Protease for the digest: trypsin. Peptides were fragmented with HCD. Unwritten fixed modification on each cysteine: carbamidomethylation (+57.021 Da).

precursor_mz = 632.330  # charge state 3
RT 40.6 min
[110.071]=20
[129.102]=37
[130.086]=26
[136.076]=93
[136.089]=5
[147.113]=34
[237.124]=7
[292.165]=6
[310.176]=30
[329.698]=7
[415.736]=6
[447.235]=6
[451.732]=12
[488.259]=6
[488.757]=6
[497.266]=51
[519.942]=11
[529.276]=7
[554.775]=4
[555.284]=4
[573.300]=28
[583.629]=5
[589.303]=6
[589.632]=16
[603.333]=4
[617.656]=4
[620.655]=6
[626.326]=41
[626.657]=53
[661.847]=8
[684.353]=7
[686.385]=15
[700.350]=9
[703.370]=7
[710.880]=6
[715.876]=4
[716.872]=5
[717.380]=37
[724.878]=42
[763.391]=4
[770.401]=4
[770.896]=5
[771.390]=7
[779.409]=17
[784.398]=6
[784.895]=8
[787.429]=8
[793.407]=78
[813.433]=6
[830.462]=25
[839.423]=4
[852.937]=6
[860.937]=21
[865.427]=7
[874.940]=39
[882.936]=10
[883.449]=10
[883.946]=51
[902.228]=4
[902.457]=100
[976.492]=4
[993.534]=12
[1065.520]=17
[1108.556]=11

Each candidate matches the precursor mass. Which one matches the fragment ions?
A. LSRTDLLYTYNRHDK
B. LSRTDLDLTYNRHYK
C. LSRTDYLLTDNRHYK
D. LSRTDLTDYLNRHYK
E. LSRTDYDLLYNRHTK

It's D: LSRTDLTDYLNRHYK.

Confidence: 0.99
Explained peaks: immonium H at 110.071; y1-H2O at 129.102; y1-NH3 at 130.086; immonium Y at 136.076; y1 at 147.113; y2-H2O at 292.165; y2 at 310.176; y6²⁺ at 415.736; y3 at 447.235; b8²⁺ at 451.732; y7-NH3²⁺ at 488.757; y7²⁺ at 497.266; y8²⁺ at 554.775; b5-H2O at 555.284; b5 at 573.300; y4 at 603.333; precursor-H2O³⁺ at 626.326; precursor-NH3³⁺ at 626.657; y10²⁺ at 661.847; b6 at 686.385; y5-NH3 at 700.350; b12-H2O²⁺ at 715.876; y5 at 717.380; b12²⁺ at 724.878; b7-NH3 at 770.401; b13-H2O²⁺ at 784.398; b13-NH3²⁺ at 784.895; b7 at 787.429; b13²⁺ at 793.407; y6-NH3 at 813.433; y6 at 830.462; y13-NH3²⁺ at 839.423; b14²⁺ at 874.940; y14-NH3²⁺ at 882.936; b8 at 902.457; y7-NH3 at 976.492; y7 at 993.534; b9 at 1065.520; y8 at 1108.556